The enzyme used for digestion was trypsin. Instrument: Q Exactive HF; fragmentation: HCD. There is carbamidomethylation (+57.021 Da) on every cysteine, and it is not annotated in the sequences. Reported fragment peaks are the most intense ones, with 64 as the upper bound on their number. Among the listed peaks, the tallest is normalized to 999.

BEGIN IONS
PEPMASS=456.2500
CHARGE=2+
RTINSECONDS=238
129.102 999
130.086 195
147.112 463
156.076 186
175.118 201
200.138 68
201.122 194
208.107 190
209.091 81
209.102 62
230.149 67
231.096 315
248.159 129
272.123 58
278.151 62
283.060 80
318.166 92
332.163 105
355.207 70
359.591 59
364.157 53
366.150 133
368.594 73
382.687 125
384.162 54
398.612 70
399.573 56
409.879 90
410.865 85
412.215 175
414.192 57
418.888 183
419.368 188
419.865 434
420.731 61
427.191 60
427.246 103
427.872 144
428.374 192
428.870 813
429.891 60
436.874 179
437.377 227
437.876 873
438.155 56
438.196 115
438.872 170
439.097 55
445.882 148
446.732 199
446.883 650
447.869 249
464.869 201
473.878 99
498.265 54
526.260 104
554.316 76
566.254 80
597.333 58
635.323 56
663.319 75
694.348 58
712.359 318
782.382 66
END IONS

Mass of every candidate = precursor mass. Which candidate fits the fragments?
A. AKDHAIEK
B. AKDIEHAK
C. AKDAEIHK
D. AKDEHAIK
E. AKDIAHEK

Choose B, AKDIEHAK. Compare the matched b and y ions: 5 for A, 7 for B, 5 for C, 5 for D and 5 for E.

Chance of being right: 99%
Annotated peaks:
129.10 y1-H2O
147.11 y1
712.36 y6
130.09 y1-NH3
201.12 y2-NH3
412.22 y7-NH3++
355.21 y3
200.14 b2
420.73 y7++
597.33 y5
694.35 b6